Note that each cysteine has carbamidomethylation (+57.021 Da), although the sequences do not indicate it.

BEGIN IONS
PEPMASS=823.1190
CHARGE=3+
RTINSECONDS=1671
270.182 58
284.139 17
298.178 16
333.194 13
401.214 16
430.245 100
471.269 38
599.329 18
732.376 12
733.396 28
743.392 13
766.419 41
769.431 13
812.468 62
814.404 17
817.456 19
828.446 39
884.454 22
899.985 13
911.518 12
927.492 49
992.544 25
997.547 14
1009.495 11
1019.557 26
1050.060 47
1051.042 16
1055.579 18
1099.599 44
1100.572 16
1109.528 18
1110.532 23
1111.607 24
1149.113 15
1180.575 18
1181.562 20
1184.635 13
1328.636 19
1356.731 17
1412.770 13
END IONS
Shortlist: {"GIVVDGKEITVTAEKDPTALPWK": "99%"}
Modified residues: none; Chemical formula: C112H183N27O35; Mass error: -0.7 ppm; Matched intensity: 66%; Bonds covered: 13 of 22; Protein match: Glyceraldehyde-3-phosphate dehydrogenase (gapA, Q1D8J1); Species: Myxococcus xanthus; Precursor neutral mass: 2466.335 Da; Order not shown by the fragments: G1-I2, G6-K7, E8-I9, T10-V11, T12-A13, P17-L20, W22-K23
Fragment annotation: 333.194 [y2], 430.245 [y3], 812.468 [y7], 927.492 [y8], 1055.579 [y9], 1184.635 [y10], 1356.731 [y12], 899.985 [y16^2+], 992.544 [y18^2+], 1050.060 [y19^2+], 1099.599 [y20^2+], 733.396 [y20^3+], 1149.113 [y21^2+], 766.419 [y21^3+], 270.182 [b3], 911.518 [b9], 1412.770 [b14], 828.446 [b16^2+], 1019.557 [b20^2+], 817.456 [p-17^3+], 284.139 [internal PW]

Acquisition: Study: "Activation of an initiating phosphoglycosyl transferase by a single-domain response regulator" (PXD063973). The origin of the sample is Myxococcus xanthus DK 1622. The proteins were cleaved with trypsin. These are HCD spectra acquired on Orbitrap Exploris 480.